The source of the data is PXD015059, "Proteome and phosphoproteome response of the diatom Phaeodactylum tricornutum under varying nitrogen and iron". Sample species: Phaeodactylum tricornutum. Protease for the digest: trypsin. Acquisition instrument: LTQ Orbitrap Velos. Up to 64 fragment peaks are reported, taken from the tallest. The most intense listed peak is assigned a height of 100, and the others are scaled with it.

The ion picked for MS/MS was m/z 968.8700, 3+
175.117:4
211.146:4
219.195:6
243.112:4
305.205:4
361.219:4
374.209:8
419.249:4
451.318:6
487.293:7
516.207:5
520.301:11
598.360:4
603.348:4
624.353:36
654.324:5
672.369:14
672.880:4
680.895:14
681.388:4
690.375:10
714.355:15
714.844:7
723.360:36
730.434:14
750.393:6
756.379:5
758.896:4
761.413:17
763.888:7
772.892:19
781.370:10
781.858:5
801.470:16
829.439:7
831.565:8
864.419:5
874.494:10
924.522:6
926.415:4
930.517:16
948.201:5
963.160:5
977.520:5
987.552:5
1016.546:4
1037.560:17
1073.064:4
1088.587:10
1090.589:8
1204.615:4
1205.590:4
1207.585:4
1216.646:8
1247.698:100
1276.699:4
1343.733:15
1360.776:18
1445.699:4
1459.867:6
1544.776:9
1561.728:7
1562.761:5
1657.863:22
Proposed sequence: (itraq8)-NTPIAEGTQNDVLPLYIASEISVR
Match confidence: fairly high, 90%
PTMs: an iTRAQ 8-plex tag on the N-terminus
Theoretical neutral mass: 2903.5547 Da
Share of listed intensity explained: 63%
Backbone bonds with an ion: 18 of 23
Protein match: Trs120/TRAPPC9 N-terminal domain-containing protein (PTTT1_LOCUS53734, A0A8J9SHP7)
Protein's organism: Phaeodactylum tricornutum
Precursor neutral mass: 2903.588 Da
Order taken from the database: P3-I4, N10-D11, P14-L15, E20-I21, S22-V23
Assigned peaks:
1247.698,y11
624.353,y11 2+
1657.863,b13
1360.776,y12
761.413,y7
1037.560,y9
801.470,b5
930.517,b6
1343.733,y12-NH3
680.895,y12 2+
672.369,y6-H2O
730.434,b4
520.301,b2
690.375,y6
1088.587,b8
874.494,y8
1544.776,b12
374.209,int PLY
1216.646,b9
829.439,y23 3+
487.293,int LPLY
1459.867,y13
987.552,b7
175.117,y1
419.249,b1
361.219,y3
1445.699,b11
603.348,y5